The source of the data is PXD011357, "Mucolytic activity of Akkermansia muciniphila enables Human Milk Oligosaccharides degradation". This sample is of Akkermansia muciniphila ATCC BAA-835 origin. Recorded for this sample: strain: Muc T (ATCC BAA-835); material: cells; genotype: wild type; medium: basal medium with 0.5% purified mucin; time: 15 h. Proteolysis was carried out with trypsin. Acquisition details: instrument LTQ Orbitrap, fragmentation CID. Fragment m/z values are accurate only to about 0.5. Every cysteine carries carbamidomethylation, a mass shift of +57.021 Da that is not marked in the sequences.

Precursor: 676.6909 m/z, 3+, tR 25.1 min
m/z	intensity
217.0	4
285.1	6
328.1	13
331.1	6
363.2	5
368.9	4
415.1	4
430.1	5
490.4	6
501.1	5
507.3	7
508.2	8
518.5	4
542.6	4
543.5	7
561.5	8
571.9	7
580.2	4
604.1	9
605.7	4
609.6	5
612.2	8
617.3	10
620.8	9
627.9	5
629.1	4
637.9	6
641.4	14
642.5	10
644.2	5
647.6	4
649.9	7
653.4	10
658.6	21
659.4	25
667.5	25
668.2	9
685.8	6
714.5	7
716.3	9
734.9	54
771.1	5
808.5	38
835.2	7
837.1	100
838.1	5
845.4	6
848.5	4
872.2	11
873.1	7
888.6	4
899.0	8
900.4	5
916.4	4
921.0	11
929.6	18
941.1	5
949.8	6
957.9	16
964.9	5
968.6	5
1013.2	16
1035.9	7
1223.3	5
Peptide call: LGNAGFVERAPAEVVNQEK, 0.99
PTMs: none | Molecular formula: C88H142N26O29 | Calculated monoisotopic mass: 2027.0436 Da | Error: +3.6 ppm | Cleavages seen: 14 of 18 | Order not shown by the fragments: V15-K19
Identified fragments: 837.1 y15²⁺; 734.9 y13²⁺; 808.5 y14²⁺; 659.4 b7; 929.6 y17²⁺; 957.9 y18²⁺; 641.4 b7-H2O; 328.1 a4; 872.2 y16²⁺; 617.3 y5; 716.3 y6; 620.8 y11²⁺; 508.2 b10²⁺; 507.3 y9²⁺; 845.4 y7; 285.1 b3; 501.1 y4-NH3; 542.6 y10²⁺; 916.4 y8